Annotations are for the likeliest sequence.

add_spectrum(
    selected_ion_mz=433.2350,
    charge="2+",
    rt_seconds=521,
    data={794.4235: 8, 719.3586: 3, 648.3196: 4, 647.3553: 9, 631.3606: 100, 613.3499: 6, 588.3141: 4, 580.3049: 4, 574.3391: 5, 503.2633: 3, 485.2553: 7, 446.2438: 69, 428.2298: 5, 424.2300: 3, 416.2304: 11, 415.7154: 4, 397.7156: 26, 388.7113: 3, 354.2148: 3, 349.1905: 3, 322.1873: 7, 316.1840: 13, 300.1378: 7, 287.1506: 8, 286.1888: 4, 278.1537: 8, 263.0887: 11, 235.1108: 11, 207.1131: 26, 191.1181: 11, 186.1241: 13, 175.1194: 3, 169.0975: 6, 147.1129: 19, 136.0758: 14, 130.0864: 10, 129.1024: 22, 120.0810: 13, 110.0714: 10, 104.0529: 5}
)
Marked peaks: none made
Candidate peptides: unknown
Precursor neutral mass: 864.455 Da

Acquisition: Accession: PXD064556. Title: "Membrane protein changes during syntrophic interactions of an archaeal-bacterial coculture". The study covers Nitratidesulfovibrio vulgaris str. Hildenborough and Methanococcus maripaludis S2. Recorded for this sample: treatment: monoculture; material: whole cells; medium: CCMA medium, anaerobic, 37 °C; time: stationary phase. The digestion used trypsin. The measurements used Orbitrap Exploris 480 as the mass spectrometer and HCD for fragmentation.